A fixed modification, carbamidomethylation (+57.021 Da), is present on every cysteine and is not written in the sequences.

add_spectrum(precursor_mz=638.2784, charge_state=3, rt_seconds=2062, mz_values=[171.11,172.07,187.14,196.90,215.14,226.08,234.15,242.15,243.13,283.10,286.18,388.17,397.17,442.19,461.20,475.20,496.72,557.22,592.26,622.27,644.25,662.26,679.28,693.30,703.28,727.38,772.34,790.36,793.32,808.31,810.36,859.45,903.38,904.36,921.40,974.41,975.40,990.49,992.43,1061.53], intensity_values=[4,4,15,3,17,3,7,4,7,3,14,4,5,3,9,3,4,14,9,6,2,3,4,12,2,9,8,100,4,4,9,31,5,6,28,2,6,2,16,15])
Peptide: IGGCSFGNQAMPTNEDSK
Confidence: 99%
Also possible: none
Modifications: only the fixed ones
Formula: C77H121N23O30S2
Calculated monoisotopic mass: 1911.8091 Da
Mass error: +2.2 ppm
Explained intensity: 60%
Organism: Sordaria macrospora
Observed mass: 1911.813 Da
Order not fixed by the main ion series: I1-G2, G3-C4, N8-Q9, N14-D16, S17-K18
Explained peaks: 171.11 -> b2 | 172.07 -> internal-GN | 234.15 -> y2 | 388.17 -> b4 | 442.19 -> internal-PTNE | 475.20 -> b5 | 496.72 -> y9++ | 557.22 -> internal-PTNED | 592.26 -> y5 | 622.27 -> b6 | 679.28 -> b7 | 693.30 -> y6 | 772.34 -> y7-H2O | 790.36 -> y7 | 903.38 -> b9-H2O | 904.36 -> b9-NH3 | 921.40 -> b9 | 974.41 -> b10-H2O | 975.40 -> b10-NH3 | 992.43 -> b10

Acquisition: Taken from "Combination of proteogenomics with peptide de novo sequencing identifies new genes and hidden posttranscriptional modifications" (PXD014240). The sample material stems from Sordaria macrospora. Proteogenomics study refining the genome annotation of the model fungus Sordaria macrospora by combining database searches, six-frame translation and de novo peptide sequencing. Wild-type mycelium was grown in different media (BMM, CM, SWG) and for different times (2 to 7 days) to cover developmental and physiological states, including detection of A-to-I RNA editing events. Sample conditions: strain: R19027 (wild type); genotype: wild type; genome: PRJNA391581; material: mycelium; time: 7 days; medium: BMM liquid medium; method: trypsin digestion, pH 8. Peptides were generated by digestion with trypsin.